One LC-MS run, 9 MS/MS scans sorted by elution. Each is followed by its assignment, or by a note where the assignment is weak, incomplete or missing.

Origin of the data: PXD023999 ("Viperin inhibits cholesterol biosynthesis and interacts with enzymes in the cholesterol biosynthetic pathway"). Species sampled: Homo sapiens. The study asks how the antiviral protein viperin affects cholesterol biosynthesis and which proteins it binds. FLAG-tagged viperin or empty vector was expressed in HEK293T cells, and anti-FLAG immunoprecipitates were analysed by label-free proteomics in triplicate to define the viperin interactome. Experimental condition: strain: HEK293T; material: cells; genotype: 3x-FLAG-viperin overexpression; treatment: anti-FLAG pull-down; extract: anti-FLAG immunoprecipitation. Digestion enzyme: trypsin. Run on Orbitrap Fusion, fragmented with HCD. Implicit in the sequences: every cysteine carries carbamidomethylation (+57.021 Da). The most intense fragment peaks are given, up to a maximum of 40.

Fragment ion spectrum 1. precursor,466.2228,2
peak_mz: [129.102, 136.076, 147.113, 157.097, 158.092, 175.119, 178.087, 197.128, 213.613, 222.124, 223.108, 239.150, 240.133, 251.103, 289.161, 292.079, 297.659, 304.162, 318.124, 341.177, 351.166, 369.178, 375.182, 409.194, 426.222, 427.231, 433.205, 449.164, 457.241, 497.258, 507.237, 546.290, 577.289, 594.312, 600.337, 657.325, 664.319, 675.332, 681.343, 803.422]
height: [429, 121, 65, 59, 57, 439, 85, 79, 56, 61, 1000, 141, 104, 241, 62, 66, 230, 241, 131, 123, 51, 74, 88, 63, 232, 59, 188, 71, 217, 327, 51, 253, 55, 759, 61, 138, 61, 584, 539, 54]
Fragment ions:
175.119 → y1 +R
289.161 → y2 +N
426.222 → y3 +H
497.258 → y4 +A
594.312 → y5 +P
297.659 → y5(2+)
681.343 → y6 +S
341.177 → y6(2+)
251.103 → b2 +SY
158.092 → y1-17
409.194 → y3-17
577.289 → y5-17
664.319 → y6-17
223.108 → a2
136.076 → Y immonium
Matches:
1. SYSPAHNR (prob. 99%)
Molecular formula: C39H58N14O13 | Error: +0.3 ppm | Matched intensity: 56% | Residues the ladder does not order: S1-Y2

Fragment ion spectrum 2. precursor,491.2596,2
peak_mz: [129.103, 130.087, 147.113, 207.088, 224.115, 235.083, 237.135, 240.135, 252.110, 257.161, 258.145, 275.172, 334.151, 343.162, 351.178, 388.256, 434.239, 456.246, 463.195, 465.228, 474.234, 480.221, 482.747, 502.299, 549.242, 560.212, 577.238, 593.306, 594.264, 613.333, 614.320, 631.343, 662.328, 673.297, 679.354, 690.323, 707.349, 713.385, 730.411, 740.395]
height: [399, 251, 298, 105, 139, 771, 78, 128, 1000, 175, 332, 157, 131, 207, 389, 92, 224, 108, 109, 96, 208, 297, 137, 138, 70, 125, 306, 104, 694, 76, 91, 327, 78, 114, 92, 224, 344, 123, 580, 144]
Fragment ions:
147.113 → y1 +K
275.172 → y2 +Q
388.256 → y3 +L
502.299 → y4 +N
631.343 → y5 +E
730.411 → y6 +V
434.239 → y7(2+) +H
252.110 → b2 +NH
351.178 → b3 +V
480.221 → b4 +E
594.264 → b5 +N
707.349 → b6 +L
129.103 → y1-18
130.087 → y1-17
257.161 → y2-18
258.145 → y2-17
613.333 → y5-18
614.320 → y5-17
713.385 → y6-17
235.083 → b2-17
334.151 → b3-17
463.195 → b4-17
577.238 → b5-17
690.323 → b6-17
224.115 → a2
679.354 → a6
482.747 → p-17(2+)
237.135 → internal HV
343.162 → internal VEN
456.246 → internal VENL
Matches:
1. NHVENLQK (prob. 99%)
Molecular formula: C41H68N14O14 | Error: +0.7 ppm | Matched intensity: 88% | Residues the ladder does not order: none

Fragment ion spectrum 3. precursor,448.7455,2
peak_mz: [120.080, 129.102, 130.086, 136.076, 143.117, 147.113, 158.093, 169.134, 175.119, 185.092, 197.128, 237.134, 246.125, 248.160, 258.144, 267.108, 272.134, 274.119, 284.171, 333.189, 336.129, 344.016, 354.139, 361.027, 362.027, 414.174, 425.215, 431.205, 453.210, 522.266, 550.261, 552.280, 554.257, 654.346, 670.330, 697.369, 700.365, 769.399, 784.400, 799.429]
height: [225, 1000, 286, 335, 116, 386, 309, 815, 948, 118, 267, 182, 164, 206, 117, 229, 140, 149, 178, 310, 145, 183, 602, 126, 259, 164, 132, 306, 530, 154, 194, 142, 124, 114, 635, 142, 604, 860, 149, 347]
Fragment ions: no assignments
Matches: not identified

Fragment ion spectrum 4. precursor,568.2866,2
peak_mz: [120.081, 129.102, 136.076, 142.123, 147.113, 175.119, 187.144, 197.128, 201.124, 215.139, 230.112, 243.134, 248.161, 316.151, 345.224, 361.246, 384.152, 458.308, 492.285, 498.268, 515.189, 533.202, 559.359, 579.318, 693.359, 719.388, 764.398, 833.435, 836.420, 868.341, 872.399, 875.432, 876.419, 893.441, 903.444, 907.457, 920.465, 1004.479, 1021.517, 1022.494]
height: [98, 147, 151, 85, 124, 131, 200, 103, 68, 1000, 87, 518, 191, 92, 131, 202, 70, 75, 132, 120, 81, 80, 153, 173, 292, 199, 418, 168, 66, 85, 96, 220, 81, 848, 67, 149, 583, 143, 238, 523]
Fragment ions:
147.113 → y1 +K
248.161 → y2 +T
361.246 → y3 +L
492.285 → y4 +M
579.318 → y5 +S
693.359 → y6 +N
764.398 → y7 +A
893.441 → y8 +E
243.134 → b2 +LE
129.102 → y1-18
875.432 → y8-18
876.419 → y8-17
1004.479 → y9-18
215.139 → a2
Matches:
1. LEEANSMLTK (prob. 99%)
Molecular formula: C47H82N12O18S | Error: -0.4 ppm | Matched intensity: 53% | Residues the ladder does not order: L1-E2

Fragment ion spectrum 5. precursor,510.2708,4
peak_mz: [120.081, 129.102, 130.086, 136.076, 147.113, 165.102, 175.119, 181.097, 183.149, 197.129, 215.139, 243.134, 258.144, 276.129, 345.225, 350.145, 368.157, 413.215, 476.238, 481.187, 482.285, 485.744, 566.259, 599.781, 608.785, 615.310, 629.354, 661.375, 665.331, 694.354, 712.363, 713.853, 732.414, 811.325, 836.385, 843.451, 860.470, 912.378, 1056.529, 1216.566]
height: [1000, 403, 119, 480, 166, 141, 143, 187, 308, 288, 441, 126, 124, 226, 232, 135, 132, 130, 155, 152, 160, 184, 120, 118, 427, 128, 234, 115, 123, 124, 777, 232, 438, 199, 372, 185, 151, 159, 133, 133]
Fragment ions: no assignments
Matches: unidentified

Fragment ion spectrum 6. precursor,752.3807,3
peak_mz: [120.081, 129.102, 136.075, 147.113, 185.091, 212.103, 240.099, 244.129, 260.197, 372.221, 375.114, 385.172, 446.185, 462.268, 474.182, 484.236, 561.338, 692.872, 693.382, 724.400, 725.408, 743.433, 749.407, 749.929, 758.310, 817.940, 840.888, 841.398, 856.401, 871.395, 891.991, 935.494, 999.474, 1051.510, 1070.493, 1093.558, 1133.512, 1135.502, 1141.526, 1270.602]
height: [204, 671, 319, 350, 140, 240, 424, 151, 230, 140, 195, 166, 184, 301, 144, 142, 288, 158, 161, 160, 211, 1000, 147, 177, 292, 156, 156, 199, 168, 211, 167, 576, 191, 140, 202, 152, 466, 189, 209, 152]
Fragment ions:
147.113 → y1 +K
260.197 → y2 +L
743.433 → y7
372.221 → y7(2+)
692.872 → y14(2+)
749.407 → y15(2+) +I
817.940 → y16(2+) +H
375.114 → b4
474.182 → b5 +V
758.310 → b7 +FH
871.395 → b8 +I
1070.493 → b11 +GAA
1141.526 → b12 +A
129.102 → y1-18
725.408 → y7-18
446.185 → a5
385.172 → internal PSAE
484.236 → internal PSAEV
120.081 → F immonium
Matches:
1. SDDGVFHIGAAAQDKPSAEVLK (prob. 90%)
Molecular formula: C98H155N27O34 | Error: -1.2 ppm | Matched intensity: 50% | Residues the ladder does not order: S1-G4, G9-A11, Q13-K15, P16-V20
Probable second peptide in the scan: HGGYKPSDEHKTDLNPDNLQGGDDLDPNYVLSSR (5+), giving y4 462.268, y5 561.338, y6 724.400, y8 935.494

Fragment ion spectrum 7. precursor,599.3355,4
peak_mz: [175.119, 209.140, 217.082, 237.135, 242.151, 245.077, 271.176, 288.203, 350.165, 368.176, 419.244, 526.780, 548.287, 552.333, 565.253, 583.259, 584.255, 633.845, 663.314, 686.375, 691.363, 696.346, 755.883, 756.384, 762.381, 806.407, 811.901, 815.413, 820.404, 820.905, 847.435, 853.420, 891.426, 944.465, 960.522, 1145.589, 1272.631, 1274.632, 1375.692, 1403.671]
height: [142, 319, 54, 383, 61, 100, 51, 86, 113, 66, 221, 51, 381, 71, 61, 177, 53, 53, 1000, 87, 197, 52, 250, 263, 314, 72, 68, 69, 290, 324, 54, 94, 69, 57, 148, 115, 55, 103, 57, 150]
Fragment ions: no assignments
Matches: unidentified

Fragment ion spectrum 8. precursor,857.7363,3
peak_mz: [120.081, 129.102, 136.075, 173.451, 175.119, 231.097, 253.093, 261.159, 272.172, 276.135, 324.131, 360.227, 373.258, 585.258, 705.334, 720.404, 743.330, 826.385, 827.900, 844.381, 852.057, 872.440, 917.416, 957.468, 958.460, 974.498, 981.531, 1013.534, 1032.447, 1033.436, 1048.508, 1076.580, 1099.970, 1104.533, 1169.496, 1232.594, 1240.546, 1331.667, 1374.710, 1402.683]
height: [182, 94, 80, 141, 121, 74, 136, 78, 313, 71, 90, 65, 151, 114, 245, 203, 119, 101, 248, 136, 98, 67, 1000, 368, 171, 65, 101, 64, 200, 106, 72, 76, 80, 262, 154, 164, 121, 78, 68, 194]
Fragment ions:
175.119 → y1 +R
373.258 → y3 +VV
705.334 → y6 +CGD
917.416 → y8 +PD
1032.447 → y9 +D
1169.496 → y10 +H
585.258 → y10(2+)
1240.546 → y11 +A
743.330 → b6
844.381 → b7 +T
957.468 → b8 +L
1104.533 → b9 +F
1232.594 → b10 +Q
1331.667 → b11 +V
1402.683 → b12 +A
827.900 → b14(2+) +HD
1099.970 → b19(2+)
826.385 → b7-18
1033.436 → b18-18(2+)
1374.710 → a12
852.057 → p-17(3+)
231.097 → internal ET
253.093 → internal HD
261.159 → internal LF
276.135 → internal FQ
324.131 → internal AHD
120.081 → F immonium
Matches:
1. NRDVEETLFQVAHDPDCGDVVR (prob. 99%)
Molecular formula: C107H167N33O39S | Error: +2.0 ppm | Matched intensity: 76% | Residues the ladder does not order: N1-E6, P15-D16, C17-D19

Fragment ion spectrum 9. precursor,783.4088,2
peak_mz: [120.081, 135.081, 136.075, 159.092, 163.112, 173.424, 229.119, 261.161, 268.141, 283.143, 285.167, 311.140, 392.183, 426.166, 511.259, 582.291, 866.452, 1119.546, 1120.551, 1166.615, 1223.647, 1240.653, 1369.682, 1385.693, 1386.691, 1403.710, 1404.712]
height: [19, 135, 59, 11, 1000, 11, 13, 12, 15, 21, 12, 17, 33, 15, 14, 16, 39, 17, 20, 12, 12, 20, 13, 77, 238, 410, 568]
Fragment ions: no assignments
Matches: no reliable match